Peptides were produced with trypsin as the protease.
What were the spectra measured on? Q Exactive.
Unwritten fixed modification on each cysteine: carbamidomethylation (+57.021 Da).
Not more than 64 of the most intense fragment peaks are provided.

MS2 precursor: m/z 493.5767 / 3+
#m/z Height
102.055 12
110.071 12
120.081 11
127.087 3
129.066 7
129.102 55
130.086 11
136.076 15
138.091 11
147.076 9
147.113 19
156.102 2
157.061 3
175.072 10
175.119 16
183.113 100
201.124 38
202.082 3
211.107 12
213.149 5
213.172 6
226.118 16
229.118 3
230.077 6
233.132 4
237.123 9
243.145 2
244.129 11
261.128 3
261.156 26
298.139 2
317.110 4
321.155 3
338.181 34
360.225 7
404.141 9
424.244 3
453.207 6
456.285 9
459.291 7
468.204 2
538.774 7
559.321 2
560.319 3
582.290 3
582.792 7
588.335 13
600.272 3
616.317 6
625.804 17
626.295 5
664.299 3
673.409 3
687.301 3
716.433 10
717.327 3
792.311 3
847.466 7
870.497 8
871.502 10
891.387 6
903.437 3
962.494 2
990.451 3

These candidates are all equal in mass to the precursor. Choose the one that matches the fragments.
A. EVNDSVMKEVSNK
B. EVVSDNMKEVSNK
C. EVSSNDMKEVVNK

C, peptide EVSSNDMKEVVNK. Ion matches (b and y): 5 for A, 5 for B and 14 for C.

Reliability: 99%
Peak assignments: 102.055 is a1 | 129.102 is y1-H2O | 130.086 is y1-NH3 | 147.113 is y1 | 201.124 is a2 | 211.107 is b2-H2O | 229.118 is b2 | 243.145 is y2-H2O | 244.129 is y2-NH3 | 261.156 is y2 | 298.139 is b3-H2O | 317.110 is SND internal | 360.225 is y3 | 404.141 is SSND internal | 424.244 is y7 2+ | 456.285 is KEVV internal | 459.291 is y4 | 538.774 is y9 2+ | 582.290 is y10 2+ | 588.335 is y5 | 625.804 is y11 2+ | 716.433 is y6 | 847.466 is y7 | 891.387 is b8 | 962.494 is y8